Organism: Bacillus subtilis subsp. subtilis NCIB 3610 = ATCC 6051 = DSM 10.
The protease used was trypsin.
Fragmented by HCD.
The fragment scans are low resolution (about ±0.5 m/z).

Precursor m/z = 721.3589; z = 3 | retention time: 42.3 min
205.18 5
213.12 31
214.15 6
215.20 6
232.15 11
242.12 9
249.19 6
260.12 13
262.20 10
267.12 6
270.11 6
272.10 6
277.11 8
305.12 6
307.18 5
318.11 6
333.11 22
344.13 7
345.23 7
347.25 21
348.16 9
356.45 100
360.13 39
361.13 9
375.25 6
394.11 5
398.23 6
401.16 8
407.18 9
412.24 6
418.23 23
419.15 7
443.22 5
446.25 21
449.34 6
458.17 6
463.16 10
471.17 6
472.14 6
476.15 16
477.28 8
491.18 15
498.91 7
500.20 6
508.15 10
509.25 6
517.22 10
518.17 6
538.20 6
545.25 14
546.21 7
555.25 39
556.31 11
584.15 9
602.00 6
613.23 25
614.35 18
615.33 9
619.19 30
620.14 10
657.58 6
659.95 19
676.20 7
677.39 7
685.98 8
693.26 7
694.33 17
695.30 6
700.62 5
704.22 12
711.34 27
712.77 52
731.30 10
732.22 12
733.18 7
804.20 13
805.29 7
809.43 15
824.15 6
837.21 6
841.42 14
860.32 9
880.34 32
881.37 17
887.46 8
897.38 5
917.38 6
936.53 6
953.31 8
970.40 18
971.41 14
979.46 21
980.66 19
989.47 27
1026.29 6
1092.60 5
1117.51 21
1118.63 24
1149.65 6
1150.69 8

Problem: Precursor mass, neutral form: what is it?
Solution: 2161.055 Da. Working: subtract the proton mass 1.00728 from the m/z, then multiply by 3.

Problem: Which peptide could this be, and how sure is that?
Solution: GKPDFMQIQFEEVHESIK - 0.99

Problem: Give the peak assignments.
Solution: y2-H2O (242.12), y2 (260.12), y3 (347.25), y6 2+ (356.45), b4 (398.23), y4-H2O (458.17), y4 (476.15), b5 (545.25), y5 (613.23), b6 (676.20), y6-H2O (694.33), b7 (804.20), b7 M+1 (805.29), y13 2+ (809.43), y7 (841.42), b8 (917.38), y8-NH3 (953.31), y8 (970.40), y9 (1117.51)

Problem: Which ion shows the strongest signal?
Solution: m/z 356.45 is assigned as y6 2+, that is, the last 6 residues (VHESIK), charge 2+.

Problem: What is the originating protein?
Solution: 6-carboxyhexanoate--CoA ligase (bioW, P53559), residues 56 to 73.

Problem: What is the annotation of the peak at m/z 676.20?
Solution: Identity of m/z 676.20: b6 - the first 6 residues (GKPDFM), charge 1+.

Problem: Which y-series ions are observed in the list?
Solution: y2, y3, y4, y5, y6, y7, y8, y9 and y13.